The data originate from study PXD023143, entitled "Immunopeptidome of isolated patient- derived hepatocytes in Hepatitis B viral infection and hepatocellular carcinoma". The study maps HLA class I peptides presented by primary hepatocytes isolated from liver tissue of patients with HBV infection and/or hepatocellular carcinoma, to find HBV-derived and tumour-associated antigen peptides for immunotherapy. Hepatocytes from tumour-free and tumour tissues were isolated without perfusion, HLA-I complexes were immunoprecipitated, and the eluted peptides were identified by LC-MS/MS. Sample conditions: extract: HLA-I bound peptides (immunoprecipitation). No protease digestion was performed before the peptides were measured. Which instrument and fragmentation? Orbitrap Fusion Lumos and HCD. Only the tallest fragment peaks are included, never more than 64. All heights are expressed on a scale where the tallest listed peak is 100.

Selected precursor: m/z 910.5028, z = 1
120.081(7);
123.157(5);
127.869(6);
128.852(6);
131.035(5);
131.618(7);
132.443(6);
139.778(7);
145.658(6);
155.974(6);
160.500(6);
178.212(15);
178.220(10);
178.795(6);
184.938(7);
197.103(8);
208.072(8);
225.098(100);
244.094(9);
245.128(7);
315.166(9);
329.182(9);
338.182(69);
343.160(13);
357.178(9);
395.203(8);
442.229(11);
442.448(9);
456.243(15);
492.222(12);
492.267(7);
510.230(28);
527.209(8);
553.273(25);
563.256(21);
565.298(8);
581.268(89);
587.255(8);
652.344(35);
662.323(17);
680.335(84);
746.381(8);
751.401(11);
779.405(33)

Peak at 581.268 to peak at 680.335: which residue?
The observed gap, 99.067, agrees with the residue mass of valine (V), 99.068.

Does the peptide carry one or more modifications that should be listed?
No reportable modification.

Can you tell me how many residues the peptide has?
Its length is 9 residues.

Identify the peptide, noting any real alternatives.
  SHIGDAVVI (99%)

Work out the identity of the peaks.
197.103 (a2); 225.098 (b2); 244.094 (int(GDA)); 338.182 (b3); 343.160 (int(GDAV)); 357.178 (int(IGDA)); 395.203 (b4); 492.222 (b5-H2O); 510.230 (b5); 553.273 (a6); 563.256 (b6-H2O); 581.268 (b6); 652.344 (a7); 662.323 (b7-H2O); 680.335 (b7); 779.405 (b8)

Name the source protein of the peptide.
Proliferating cell nuclear antigen (PCNA, P12004), residues 152 to 160.

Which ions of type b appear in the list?
b2, b3, b4, b5, b6, b7 and b8.

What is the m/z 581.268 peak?
mz=581.268; ion=b6; description=the first 6 residues (SHIGDA), charge 1+